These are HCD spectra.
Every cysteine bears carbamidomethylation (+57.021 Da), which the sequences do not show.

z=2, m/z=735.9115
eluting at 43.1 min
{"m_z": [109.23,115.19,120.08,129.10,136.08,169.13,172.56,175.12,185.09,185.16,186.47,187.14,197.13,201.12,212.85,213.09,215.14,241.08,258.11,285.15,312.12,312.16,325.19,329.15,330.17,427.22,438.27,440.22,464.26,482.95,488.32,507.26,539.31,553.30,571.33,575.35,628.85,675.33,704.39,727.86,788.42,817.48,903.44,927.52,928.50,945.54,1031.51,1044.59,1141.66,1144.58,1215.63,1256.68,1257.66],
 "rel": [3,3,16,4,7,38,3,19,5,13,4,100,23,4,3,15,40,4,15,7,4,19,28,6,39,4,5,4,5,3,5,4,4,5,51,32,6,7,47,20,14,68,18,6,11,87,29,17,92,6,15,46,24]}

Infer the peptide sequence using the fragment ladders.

The precursor, m/z 735.9115 with charge state 2+, has neutral mass 1469.808 Da.

Stepping through the y ions from the C-terminus, beginning from water plus a proton (19.018):
y1 175.12: +156.10 = R
y(n) 488.32: +313.20 = an unassigned stretch
y(n) 575.35: +87.03 = S
y(n) 704.39: +129.04 = E
y(n) 817.48: +113.09 = L/I
y(n) 945.54: +128.06 = Q
y(n) 1044.59: +99.05 = V
y(n) 1141.66: +97.07 = P
y(n) 1256.68: +115.02 = D
From the final y ion to the full peptide (MH+): 214.14 = a gap consistent with L/I + T

b ladder as read from the N-terminus, with a proton (1.007) as the base:
b2 215.14: +214.13 = a gap consistent with L/I + T
b3 330.17: +115.03 = D
b4 427.22: +97.05 = P

That gives [214.13]DPVQLES[313.20]R; these steps do not settle the rest. L = Leu or Ile.

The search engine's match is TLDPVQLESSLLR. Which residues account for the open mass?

Gap 214.13 -> TL (214.132)
Gap 313.20 -> SLL (313.200)
Whole peptide: calculated 1469.809 Da, measured 1469.808.

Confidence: 0.99
Explained peaks:
- y1+, 175.12
- y4+, 488.32
- y5+, 575.35
- y6+, 704.39
- y7+, 817.48
- y8+, 945.54
- y9+, 1044.59
- y10+, 1141.66
- y10++, 571.33
- y11+, 1256.68
- y11++, 628.85
- b2+, 215.14
- b3+, 330.17
- b4+, 427.22
- y8-H2O+, 927.52
- y8-NH3+, 928.50
- y8-H2O++, 464.26
- b2-H2O+, 197.13
- b3-H2O+, 312.16
- a2+, 187.14
- internal-DP-CO, 185.09
- internal-SL, 201.12
- internal-DP, 213.09
- internal-PVQ, 325.19
- internal-DPVQ, 440.22